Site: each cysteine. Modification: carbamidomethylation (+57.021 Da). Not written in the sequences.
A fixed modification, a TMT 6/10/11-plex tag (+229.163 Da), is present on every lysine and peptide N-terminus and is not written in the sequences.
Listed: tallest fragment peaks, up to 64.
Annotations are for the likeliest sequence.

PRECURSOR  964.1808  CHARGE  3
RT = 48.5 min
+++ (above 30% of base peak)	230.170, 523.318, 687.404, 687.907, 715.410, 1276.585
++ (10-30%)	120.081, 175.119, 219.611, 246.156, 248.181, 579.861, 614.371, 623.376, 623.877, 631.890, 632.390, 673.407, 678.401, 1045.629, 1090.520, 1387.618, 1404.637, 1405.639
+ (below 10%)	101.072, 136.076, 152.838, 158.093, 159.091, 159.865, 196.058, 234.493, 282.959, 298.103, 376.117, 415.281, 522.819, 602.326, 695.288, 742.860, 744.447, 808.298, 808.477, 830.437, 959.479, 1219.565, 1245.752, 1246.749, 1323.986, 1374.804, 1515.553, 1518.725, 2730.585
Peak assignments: 101.072 is Q immonium; 158.093 is y1-NH3; 175.119 is y1; 230.170 is tag ion; 246.156 is y2; 376.117 is int. MED; 415.281 is b3++; 523.318 is b5++; 579.861 is b6++; 602.326 is y5; 614.371 is b7-H2O++; 623.376 is b7++; 623.877 is b7++ iso1; 678.401 is b8-H2O++; 687.404 is b8++; 687.907 is b8++ iso1; 715.410 is y6; 830.437 is y7; 959.479 is y8; 1045.629 is b5; 1090.520 is y9; 1219.565 is y10; 1245.752 is b7; 1246.749 is b7 iso1; 1276.585 is y11; 1387.618 is y12-NH3; 1404.637 is y12; 1405.639 is y12 iso1
Leading candidate: KLETDISQIQGEMEDIVQEAR 99%
Modified residues: only the fixed ones | Calculated mass: 2889.5159 Da | Cleavages seen: 15 of 20 | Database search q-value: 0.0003 | Species: Homo sapiens | Precursor neutral mass: 2889.521 Da | Stretches of unproven order: K1-E3, T4-D5, V17-E19

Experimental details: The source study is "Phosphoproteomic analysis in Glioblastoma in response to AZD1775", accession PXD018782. Source species: Homo sapiens. Proteins were proteolysed with trypsin. MS2 fragmentation method: HCD.